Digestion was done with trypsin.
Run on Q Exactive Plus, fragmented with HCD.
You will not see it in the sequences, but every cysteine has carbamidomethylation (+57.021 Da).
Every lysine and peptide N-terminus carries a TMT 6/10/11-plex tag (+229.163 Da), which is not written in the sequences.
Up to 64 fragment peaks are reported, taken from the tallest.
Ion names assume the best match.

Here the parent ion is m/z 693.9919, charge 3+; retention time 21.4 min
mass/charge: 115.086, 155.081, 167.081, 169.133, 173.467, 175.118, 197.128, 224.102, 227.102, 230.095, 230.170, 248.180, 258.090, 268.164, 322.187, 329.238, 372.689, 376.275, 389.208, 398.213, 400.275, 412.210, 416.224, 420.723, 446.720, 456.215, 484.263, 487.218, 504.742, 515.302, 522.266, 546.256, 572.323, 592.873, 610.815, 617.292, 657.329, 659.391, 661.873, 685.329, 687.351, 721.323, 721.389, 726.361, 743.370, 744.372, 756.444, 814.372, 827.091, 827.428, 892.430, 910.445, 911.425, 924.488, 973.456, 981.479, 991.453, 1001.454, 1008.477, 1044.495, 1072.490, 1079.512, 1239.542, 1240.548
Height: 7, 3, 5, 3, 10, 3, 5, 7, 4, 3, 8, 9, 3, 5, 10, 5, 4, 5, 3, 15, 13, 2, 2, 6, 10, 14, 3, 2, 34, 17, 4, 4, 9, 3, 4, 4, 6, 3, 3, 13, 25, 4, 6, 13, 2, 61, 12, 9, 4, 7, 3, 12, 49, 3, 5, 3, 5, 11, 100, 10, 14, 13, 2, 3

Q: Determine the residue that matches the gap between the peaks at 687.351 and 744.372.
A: Subtraction gives 57.021, which matches the residue mass of glycine (G) (57.021).

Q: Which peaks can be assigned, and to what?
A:
y1 175.12
y2 322.19
y4 522.27
y5 685.33
y6 814.37
y7 911.43
y7^2 456.22
y8 1008.48
y8^2 504.74
y9 1079.51
y10 1239.54
b1 329.24
b2 400.28
b3 515.30
b4 572.32
b5 687.35
b6 744.37
b8 1001.45
b9 1072.49
y8-17 991.45
b6-18 726.36
a8 973.46
a9 1044.50
int GP 155.08
int PE 227.10
int PC-28 230.10
int PC 258.09
int PPEY 487.22
intact tag 230.17
y10+i 1240.55

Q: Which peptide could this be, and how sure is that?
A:
1. VAN(+0.98)GDGPCAPPEYAEFR (0.99)

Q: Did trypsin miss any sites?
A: Zero missed sites.

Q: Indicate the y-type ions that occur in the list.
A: y1, y2, y4, y5, y6, y7, y8, y9 and y10.

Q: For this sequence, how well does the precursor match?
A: We calculate m/z 693.9930, so the error is -1.5 ppm.